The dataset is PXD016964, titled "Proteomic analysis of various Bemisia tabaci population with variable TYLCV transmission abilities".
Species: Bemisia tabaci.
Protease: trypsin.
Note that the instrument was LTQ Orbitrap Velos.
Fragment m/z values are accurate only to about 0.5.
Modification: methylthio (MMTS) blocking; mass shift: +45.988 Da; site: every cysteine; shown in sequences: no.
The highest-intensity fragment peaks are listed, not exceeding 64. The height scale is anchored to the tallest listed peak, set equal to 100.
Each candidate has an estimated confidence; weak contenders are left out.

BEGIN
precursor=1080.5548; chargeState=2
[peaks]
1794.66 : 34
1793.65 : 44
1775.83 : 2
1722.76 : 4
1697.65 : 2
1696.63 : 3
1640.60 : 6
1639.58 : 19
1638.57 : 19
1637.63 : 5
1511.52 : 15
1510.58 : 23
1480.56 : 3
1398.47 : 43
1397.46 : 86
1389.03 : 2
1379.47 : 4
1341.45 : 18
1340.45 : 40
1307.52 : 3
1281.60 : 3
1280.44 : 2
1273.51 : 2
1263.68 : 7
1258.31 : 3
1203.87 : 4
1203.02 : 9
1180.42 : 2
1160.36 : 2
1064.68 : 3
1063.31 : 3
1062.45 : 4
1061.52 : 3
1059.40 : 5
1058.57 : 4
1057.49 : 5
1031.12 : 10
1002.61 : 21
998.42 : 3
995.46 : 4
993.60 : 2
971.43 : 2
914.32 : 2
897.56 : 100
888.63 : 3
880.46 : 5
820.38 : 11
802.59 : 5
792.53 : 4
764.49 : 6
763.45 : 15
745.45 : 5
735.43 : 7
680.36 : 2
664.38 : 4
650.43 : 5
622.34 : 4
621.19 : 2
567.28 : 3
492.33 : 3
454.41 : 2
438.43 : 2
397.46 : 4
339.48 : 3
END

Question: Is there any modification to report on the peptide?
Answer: No reportable modification.

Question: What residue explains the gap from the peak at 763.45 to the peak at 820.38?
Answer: The gap equals 56.93 and corresponds to glycine (G), which has a residue mass of 57.02.

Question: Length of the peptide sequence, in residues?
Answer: 20 amino acid residues.

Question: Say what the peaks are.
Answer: y16²⁺ at 897.56, y13 at 1397.46, y16 at 1793.65, y13 iso1 at 1398.47, y12 at 1340.45, y16 iso1 at 1794.66, y14 at 1510.58, y18²⁺ at 1002.61, y12 iso1 at 1341.45, b7 at 763.45, y14 iso1 at 1511.52, b8 at 820.38, y19²⁺ at 1031.12, a7 at 735.43, b7 iso1 at 764.49, y8 at 880.46, b7-H2O at 745.45, b6 at 650.43, y9 at 995.46, y13-H2O at 1379.47, a8 at 792.53, b16 at 1722.76, y15 at 1696.63, y5 at 567.28, b14 at 1480.56, b12 at 1280.44, y15 iso1 at 1697.65, y16-H2O at 1775.83, y6 at 680.36

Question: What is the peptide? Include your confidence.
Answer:
1) VGPLPWLGPFTDEALEGYAK (prob. 99%)

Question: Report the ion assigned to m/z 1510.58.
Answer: The ion at m/z 1510.58 is y14, corresponding to the last 14 residues (LGPFTDEALEGYAK), charge 1+.

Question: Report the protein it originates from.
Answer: Ferrochelatase (BEMITA_LOCUS1362, A0A9P0A0I1), residues 271 to 290.

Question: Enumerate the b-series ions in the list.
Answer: b6, b7, b8, b12, b14 and b16.

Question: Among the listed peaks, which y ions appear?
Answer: y5, y6, y8, y9, y12, y13, y14, y15, y16, y18 and y19.